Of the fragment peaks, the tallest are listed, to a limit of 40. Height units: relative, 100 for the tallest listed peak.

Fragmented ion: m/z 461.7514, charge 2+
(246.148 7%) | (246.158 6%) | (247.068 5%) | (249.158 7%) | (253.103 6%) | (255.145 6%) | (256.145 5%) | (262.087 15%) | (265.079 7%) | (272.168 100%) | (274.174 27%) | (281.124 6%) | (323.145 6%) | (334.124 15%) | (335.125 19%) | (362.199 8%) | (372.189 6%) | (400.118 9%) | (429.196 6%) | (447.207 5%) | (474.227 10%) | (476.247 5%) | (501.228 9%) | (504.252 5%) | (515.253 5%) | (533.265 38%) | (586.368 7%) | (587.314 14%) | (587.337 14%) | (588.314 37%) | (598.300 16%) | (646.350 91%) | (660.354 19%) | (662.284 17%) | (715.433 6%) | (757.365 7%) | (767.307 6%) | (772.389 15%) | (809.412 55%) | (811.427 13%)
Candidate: IYIGNSQK
P(correct): 99%
Modifications: none | Molecular formula: C41H67N11O13 | Explained intensity: 33% | Bonds covered: 5 of 7 | Residues the ladder does not order: S6-K8
Fragment ions:
* 249.158 = a2
* 362.199 = y3
* 372.189 = internal IGNS
* 476.247 = y4
* 515.253 = y5-H2O
* 533.265 = y5
* 646.350 = y6
* 809.412 = y7

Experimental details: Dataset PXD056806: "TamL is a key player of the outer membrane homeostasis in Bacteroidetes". Sample species: Flavobacterium johnsoniae. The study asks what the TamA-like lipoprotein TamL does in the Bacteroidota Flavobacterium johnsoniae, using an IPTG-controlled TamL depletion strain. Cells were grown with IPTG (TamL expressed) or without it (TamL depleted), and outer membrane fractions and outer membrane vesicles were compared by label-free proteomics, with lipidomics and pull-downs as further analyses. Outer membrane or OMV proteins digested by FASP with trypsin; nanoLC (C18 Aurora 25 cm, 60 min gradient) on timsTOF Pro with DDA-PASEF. Recorded for this sample: medium: CYE medium. The digesting enzyme was trypsin. MS used: timsTOF Pro.